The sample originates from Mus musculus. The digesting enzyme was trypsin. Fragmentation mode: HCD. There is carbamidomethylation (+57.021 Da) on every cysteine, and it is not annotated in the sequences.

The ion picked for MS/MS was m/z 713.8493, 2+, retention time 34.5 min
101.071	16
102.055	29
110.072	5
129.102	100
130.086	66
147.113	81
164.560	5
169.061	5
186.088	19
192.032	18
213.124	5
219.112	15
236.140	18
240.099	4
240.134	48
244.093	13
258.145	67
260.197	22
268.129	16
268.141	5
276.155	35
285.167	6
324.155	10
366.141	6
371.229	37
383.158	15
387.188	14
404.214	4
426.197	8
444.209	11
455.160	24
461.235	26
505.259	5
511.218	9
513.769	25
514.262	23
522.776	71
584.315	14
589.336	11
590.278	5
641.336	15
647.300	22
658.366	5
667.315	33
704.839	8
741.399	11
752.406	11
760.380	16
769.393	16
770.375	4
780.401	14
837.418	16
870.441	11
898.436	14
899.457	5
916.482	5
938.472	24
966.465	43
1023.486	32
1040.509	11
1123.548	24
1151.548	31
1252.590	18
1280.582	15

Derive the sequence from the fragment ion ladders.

The 2+ precursor at m/z 713.8493 corresponds to a neutral mass of 1425.684 Da.

y ladder, starting at 19.018 for water plus a proton, read from the C-terminus:
y1 147.113: +128.095 = K
y2 276.155: +129.042 = E
y3 404.214: +128.059 = Q
y4 461.235: +57.021 = G
y5 590.278: +129.043 = E
y6 647.300: +57.022 = G
y7 760.380: +113.080 = L/I
y8 916.482: +156.102 = R
Step from the last y ion to MH+: 510.21 = residues not identified by this step

The b series goes from the N-terminus, and its starting value is a proton (1.007):
b 169.061: +168.054 = residues not identified by this step
b 268.129: +99.068 = V
b 383.158: +115.029 = D
b 511.218: +128.060 = Q
b 667.315: +156.097 = R
b 780.401: +113.086 = L/I
b 837.418: +57.017 = G
b 966.465: +129.047 = E
b 1023.486: +57.021 = G
b 1151.548: +128.062 = Q
b 1280.582: +129.034 = E
Taking water and the last b ion from MH+ leaves 128.10 = K

What the steps support is <168.054>VDQRLGEGQEK; they leave the rest open. Read L as L or I.

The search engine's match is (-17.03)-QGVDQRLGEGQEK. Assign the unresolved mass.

168.054 = (-17.03)-QG (calculated 168.053)
The whole peptide comes to 1425.685 Da, against 1425.684 measured.

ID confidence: almost certain
Peak assignments:
- 101.071: Imm-Q
- 102.055: Imm-E
- 129.102: y1-H2O
- 130.086: y1-NH3
- 147.113: y1
- 169.061: b2
- 186.088: GQ internal
- 240.134: a3
- 244.093: DQ internal
- 258.145: y2-H2O
- 268.129: b3
- 276.155: y2
- 285.167: QR internal
- 324.155: y6(2+)
- 383.158: b4
- 387.188: y3-NH3
- 404.214: y3
- 444.209: y4-NH3
- 461.235: y4
- 511.218: b5
- 513.769: y9-H2O(2+)
- 514.262: y9-NH3(2+)
- 522.776: y9(2+)
- 590.278: y5
- 647.300: y6
- 667.315: b6
- 704.839: precursor-H2O(2+)
- 752.406: a7
- 760.380: y7
- 780.401: b7
- 837.418: b8
- 899.457: y8-NH3
- 916.482: y8
- 938.472: a9
- 966.465: b9
- 1023.486: b10
- 1123.548: a11
- 1151.548: b11
- 1252.590: a12
- 1280.582: b12